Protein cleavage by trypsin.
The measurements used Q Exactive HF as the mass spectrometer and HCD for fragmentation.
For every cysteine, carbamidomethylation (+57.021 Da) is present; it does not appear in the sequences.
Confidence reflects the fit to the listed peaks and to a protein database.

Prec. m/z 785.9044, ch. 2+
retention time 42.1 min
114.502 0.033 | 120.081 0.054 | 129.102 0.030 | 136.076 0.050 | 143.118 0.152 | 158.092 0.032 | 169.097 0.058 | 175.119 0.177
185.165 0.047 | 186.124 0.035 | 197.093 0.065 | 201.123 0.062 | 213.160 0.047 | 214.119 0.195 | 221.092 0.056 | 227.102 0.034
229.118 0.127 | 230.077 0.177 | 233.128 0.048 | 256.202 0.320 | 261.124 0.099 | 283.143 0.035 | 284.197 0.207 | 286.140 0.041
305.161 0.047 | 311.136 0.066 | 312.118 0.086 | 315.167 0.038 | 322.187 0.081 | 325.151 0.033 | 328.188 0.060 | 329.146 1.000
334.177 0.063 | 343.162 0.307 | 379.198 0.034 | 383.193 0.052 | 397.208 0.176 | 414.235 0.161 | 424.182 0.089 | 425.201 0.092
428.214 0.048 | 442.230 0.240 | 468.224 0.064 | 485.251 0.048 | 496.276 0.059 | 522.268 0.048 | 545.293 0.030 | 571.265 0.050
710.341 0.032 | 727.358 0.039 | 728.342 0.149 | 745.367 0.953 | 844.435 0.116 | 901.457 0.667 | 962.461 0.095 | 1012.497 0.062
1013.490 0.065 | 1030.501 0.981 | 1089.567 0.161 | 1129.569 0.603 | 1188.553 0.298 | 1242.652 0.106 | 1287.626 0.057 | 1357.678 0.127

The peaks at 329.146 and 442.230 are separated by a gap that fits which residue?
The distance between the peaks is 113.084, which fits the residue mass of leucine or isoleucine (L/I), 113.084.

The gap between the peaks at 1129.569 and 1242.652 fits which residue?
Gap: 113.083 | Match: leucine or isoleucine (L/I) | Residue mass: 113.084

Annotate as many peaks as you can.
* 329.146 = b3
* 1030.501 = y8
* 745.367 = y5
* 901.457 = y7
* 1129.569 = y9
* 343.162 = internal NDL
* 442.230 = b4
* 214.119 = b2
* 230.077 = internal ND
* 175.119 = y1
* 414.235 = a4
* 728.342 = y5-NH3
* 229.118 = internal DL
* 1357.678 = y11
* 844.435 = y6
* 1242.652 = y10
* 261.124 = internal PY
* 425.201 = b4-NH3
* 312.118 = b3-NH3
* 322.187 = y2
* 311.136 = b3-H2O
* 197.093 = b2-NH3
* 468.224 = y3-NH3
* 201.123 = internal DL-CO
* 1012.497 = y8-H2O
* 328.188 = internal DLV
* 120.081 = F immonium
* 383.193 = internal EGVP
* 136.076 = Y immonium
* 485.251 = y3
* 233.128 = internal PY-CO
* 185.165 = internal LV-CO
* 305.161 = y2-NH3
* 213.160 = internal LV
* 286.140 = internal VEG
* 727.358 = b7
* 186.124 = a2
* 158.092 = y1-NH3
* 710.341 = b7-NH3

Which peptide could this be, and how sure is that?
VNDLVEGVPYYFR (90%)

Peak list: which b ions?
b2, b3, b4 and b7.

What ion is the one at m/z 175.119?
The ion y1 accounts for m/z 175.119: the last residue (R), charge 1+.